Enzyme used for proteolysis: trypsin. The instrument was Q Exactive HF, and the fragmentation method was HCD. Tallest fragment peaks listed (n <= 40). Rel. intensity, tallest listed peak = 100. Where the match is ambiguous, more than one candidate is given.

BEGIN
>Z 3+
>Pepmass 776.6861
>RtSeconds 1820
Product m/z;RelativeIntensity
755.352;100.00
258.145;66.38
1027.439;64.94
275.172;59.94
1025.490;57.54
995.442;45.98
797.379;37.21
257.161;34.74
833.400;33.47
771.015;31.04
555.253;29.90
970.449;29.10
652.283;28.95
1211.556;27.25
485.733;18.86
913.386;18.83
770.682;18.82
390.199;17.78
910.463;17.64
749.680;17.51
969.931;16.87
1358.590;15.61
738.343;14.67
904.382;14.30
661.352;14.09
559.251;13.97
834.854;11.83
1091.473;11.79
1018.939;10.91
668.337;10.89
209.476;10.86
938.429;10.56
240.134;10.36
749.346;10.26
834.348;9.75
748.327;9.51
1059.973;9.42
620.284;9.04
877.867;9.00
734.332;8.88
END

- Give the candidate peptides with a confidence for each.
  DRAPDLEIDGEM(+15.99)HGDSALDQK
ID confidence: very high

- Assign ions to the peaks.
  y2 = 275.172, y3 = 390.199, y6 = 661.352, y8 = 833.400, y9++ = 485.733, y10++ = 559.251, y12++ = 652.283, y20+++ = 738.343, b5 = 555.253, b6 = 668.337, b7 = 797.379, b8 = 910.463, b9 = 1025.490, b11 = 1211.556, b12 = 1358.590, b13++ = 748.327, b15++ = 834.348, b16++ = 877.867, b17++ = 913.386, b18++ = 969.931, b19++ = 1027.439, b20++ = 1091.473, y2-H2O = 257.161, y2-NH3 = 258.145, y12-CH4SO++ = 620.284, b17-H2O++ = 904.382, precursor-CH4SO+++ = 755.352, precursor-H2O+++ = 770.682, precursor-NH3+++ = 771.015, b15++ 13C = 834.854